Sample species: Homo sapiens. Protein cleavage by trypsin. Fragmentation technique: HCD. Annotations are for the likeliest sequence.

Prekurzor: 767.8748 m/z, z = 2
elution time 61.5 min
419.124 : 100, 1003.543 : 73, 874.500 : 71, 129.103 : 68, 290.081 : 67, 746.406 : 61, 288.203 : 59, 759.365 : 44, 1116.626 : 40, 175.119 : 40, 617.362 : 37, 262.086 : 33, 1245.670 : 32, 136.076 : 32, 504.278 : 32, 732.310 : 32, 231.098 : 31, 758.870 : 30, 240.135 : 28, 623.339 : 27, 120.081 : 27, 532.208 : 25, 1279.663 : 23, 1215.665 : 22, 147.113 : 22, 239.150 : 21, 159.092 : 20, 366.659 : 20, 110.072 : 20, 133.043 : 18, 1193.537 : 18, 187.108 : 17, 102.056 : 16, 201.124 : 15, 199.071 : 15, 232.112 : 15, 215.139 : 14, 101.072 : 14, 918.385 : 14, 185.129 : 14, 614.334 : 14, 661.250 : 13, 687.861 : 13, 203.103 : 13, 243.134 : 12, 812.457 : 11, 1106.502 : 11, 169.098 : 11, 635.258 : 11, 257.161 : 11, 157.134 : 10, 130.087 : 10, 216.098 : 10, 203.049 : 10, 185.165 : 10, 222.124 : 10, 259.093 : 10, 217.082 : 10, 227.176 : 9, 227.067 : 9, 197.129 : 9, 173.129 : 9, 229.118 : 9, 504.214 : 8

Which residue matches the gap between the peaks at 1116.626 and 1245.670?
A gap of 129.044 fits glutamate (E), residue mass 129.043.

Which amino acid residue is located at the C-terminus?
Arginine (R).

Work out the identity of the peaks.
102.056 imm. E | 133.043 a(1) | 173.129 internal IS-CO | 175.119 y(1) | 199.071 internal SE-H2O | 201.124 internal IS | 215.139 internal EL-CO | 217.082 internal SE | 231.098 internal EE-CO | 243.134 internal EL | 259.093 internal EE | 262.086 a(2) | 288.203 y(2) | 290.081 b(2) | 419.124 b(3) | 504.214 a(4) | 504.278 y(4) | 532.208 b(4) | 614.334 y(10)-H2O^2 | 617.362 y(5) | 623.339 y(10)^2 | 661.250 b(5) | 687.861 y(11)^2 | 746.406 y(6) | 758.870 precursor-H2O^2 | 759.365 precursor-NH3^2 | 874.500 y(7) | 918.385 b(7) | 1003.543 y(8) | 1116.626 y(9) | 1245.670 y(10)

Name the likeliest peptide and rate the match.
1. C[Carbamidomethyl]EELEKEISELR [0.99]